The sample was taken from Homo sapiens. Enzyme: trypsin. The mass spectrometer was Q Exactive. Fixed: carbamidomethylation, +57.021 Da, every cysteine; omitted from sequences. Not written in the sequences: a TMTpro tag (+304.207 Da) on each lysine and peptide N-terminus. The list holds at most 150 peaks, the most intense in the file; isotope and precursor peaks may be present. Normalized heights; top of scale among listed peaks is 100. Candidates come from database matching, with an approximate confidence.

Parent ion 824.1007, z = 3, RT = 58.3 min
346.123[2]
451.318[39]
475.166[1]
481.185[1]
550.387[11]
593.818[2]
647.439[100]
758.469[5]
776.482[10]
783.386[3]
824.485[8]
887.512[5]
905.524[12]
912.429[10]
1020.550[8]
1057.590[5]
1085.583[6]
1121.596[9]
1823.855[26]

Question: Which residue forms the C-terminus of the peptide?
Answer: Lysine, K.

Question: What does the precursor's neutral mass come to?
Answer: Evaluating 3 × (m/z − 1.00728) gives 2469.280 Da.

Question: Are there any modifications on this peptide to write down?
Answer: No, nothing to report.

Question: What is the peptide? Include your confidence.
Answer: RGFCFITYTDEEPVK, probability 0.99

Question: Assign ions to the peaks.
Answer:
346.123 int(TDE)
451.318 y1
475.166 int(TDEE)
550.387 y2
593.818 b7++
647.439 y3
758.469 y4-H2O
776.482 y4
783.386 b10++
887.512 y5-H2O
905.524 y5
912.429 b12++
1020.550 y6
1057.590 a6
1085.583 b6
1121.596 y7
1823.855 b12

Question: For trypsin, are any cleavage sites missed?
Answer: 1 missed: after R1.

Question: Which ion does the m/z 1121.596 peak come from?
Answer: Assignment for m/z 1121.596: y7, i.e. the last 7 residues (TDEEPVK), charge 1+.

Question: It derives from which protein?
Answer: Heterogeneous nuclear ribonucleoprotein D-like (HNRNPDL, O14979), residues 274 to 288.

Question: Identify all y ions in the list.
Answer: y1, y2, y3, y4, y5, y6 and y7.